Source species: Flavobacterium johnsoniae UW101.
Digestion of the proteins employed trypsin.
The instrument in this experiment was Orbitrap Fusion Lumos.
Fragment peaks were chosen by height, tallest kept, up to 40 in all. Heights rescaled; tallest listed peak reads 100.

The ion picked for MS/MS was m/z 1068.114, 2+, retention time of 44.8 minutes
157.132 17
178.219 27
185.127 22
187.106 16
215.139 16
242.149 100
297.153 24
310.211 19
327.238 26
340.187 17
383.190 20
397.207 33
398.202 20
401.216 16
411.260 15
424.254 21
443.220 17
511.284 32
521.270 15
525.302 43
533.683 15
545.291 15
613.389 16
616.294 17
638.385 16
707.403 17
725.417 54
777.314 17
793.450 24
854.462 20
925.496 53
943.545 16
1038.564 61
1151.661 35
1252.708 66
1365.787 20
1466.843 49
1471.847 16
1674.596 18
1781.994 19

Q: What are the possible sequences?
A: LAGINSLTITLLAESLKSYK [98%]

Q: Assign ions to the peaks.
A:
157.132: a2
185.127: b2
215.139: int(LT)
242.149: b3
397.207: y3
525.302: y4
638.385: y5
707.403: y6-H2O
725.417: y6
854.462: y7
925.496: y8
1151.661: y10
1252.708: y11
1365.787: y12
1466.843: y13

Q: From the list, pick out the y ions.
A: y3, y4, y5, y6, y7, y8, y10, y11, y12 and y13.

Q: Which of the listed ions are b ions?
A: b2 and b3.

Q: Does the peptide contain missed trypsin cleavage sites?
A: Yes: after K17 (1 in all).

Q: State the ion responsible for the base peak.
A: m/z 242.149 is labelled b3, which refers to the first 3 residues (LAG), charge 1+.